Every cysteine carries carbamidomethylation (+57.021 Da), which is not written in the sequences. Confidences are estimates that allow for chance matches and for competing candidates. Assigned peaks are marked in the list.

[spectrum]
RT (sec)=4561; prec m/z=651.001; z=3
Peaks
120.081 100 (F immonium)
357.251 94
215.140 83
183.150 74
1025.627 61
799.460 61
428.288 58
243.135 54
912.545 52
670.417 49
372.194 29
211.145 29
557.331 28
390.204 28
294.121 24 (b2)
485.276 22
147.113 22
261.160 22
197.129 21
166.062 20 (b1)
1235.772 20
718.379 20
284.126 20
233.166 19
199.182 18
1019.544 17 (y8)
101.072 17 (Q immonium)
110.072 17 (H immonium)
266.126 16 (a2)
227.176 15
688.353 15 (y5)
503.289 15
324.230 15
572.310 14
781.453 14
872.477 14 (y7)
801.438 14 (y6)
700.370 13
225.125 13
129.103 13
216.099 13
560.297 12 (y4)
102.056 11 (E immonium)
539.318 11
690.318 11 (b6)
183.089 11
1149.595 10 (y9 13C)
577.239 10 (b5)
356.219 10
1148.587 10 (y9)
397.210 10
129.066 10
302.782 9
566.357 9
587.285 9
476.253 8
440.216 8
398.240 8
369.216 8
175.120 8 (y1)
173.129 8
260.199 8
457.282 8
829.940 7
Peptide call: [Formyl]-HQPADLLEFALQHFTR (more likely than not, 70%)

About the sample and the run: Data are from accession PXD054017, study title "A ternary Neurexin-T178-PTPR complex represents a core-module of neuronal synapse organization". Species listed for the study: Mus musculus and Rattus norvegicus. Protease: trypsin. Note that fragmentation was by HCD.